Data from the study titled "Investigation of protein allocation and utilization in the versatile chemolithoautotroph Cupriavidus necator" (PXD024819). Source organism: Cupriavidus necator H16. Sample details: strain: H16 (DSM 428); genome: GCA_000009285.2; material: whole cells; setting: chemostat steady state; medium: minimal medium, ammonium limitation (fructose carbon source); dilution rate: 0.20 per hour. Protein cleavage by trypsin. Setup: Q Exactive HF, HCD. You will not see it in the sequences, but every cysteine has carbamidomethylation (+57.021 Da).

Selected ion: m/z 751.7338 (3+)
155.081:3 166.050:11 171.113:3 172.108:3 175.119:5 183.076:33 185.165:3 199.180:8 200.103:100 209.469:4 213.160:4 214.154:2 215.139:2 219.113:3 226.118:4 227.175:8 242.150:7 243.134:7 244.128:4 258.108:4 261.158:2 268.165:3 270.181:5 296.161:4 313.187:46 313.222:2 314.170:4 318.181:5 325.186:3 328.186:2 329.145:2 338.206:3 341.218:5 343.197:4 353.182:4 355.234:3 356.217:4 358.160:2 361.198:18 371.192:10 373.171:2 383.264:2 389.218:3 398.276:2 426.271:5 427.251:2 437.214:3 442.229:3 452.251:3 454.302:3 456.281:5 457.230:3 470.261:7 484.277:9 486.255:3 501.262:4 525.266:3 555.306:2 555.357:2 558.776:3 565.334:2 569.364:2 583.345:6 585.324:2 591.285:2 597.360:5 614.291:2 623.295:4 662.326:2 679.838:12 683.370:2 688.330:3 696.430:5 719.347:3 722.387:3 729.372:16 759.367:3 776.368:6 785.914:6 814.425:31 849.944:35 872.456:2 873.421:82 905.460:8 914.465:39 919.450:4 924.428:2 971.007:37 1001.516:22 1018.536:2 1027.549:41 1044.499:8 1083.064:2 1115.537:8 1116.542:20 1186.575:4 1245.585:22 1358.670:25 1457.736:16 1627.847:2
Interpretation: AQLLEAGIVLEDKPGGATEWR, 99%
Molecular formula: C100H161N27O32 | Backbone bonds with an ion: 18 of 20 | Source protein: Cysteine--tRNA ligase (cysS, Q0KCA9) | Species: Cupriavidus necator | Precursor neutral mass: 2252.180 Da
Peaks accounted for: {"200.103": "b2", "873.421": "y8", "313.187": "b3", "1027.549": "y19^2", "914.465": "y17^2", "971.007": "y18^2", "849.944": "y16^2", "183.076": "b2-NH3", "814.425": "y15^2", "1358.670": "y12", "1001.516": "y9", "1245.585": "y11", "1116.542": "y10", "361.198": "y2", "1457.736": "y13", "729.372": "y13^2", "679.838": "y12^2", "371.192": "internal LEAG", "484.277": "internal QLLE", "199.180": "internal LL-CO", "905.460": "y17-H2O^2", "227.175": "internal LL", "242.150": "internal QL", "243.134": "internal LE", "785.914": "y14^2", "776.368": "y7", "175.119": "y1", "341.218": "internal AGIV", "270.181": "internal GIV", "426.271": "b4", "356.217": "internal LLE", "623.295": "y11^2", "314.170": "internal LEA", "501.262": "y9^2", "244.128": "internal DK", "213.160": "internal IV", "258.108": "internal EAG", "296.161": "b3-NH3", "355.234": "internal QLL", "172.108": "a2", "171.113": "internal GI", "185.165": "internal IV-CO", "558.776": "y10^2", "719.347": "y6", "338.206": "internal LLE-H2O", "457.230": "internal VLED", "486.255": "internal LEDK", "437.214": "y8^2", "155.081": "internal PG", "398.276": "a4", "591.285": "y4", "1627.847": "y15", "373.171": "internal EDK", "214.154": "internal QL-CO", "215.139": "internal LE-CO", "1018.536": "y19-H2O^2", "358.160": "internal LED", "1083.064": "y20-NH3^2", "383.264": "internal GIVL", "662.326": "y5", "683.370": "b7", "614.291": "y11-H2O^2"}